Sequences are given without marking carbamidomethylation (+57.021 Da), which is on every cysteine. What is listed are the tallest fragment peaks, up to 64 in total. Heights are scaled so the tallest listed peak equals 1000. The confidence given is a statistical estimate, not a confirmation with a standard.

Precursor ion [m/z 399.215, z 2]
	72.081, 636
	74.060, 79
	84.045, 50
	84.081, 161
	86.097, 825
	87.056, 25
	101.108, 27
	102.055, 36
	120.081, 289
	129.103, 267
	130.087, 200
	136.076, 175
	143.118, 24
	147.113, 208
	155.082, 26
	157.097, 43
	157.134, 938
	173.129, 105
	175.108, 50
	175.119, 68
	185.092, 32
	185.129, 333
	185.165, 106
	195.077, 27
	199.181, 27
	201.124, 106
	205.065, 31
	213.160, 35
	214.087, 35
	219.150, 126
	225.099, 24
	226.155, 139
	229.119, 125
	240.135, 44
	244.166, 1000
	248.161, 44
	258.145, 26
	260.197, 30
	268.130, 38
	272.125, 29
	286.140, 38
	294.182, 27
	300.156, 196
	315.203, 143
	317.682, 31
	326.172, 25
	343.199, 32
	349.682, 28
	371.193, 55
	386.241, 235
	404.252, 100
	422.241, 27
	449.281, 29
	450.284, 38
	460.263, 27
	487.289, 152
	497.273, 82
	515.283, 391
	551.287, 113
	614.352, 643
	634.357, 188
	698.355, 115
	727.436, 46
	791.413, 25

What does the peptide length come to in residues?
7 amino acid residues.

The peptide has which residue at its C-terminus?
It is lysine (K).

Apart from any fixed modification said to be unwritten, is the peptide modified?
Yes, record oxidation on M3.

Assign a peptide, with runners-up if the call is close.
VFM(ox)GSIK - very high, 99%

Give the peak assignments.
y1+ 147.113
y2+ 260.197
y4+ 404.252
y5+ 551.287
y6+ 698.355
y6++ 349.682
y1-H2O+ 129.103
y1-NH3+ 130.087
y4-H2O+ 386.241
y5-CH4SO+ 487.289
y6-CH4SO+ 634.357
y6-CH4SO++ 317.682
a2+ 219.150
internal GSI-H2O 240.135
internal GSI 258.145
immonium V 72.081
immonium K-NH3 84.081
immonium L/I 86.097
immonium K 101.108
immonium F 120.081

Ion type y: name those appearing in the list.
y1, y2, y4, y5 and y6.

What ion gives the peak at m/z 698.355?
Peak at m/z 698.355, assigned y6+: the last 6 residues (FMGSIK), charge 1+.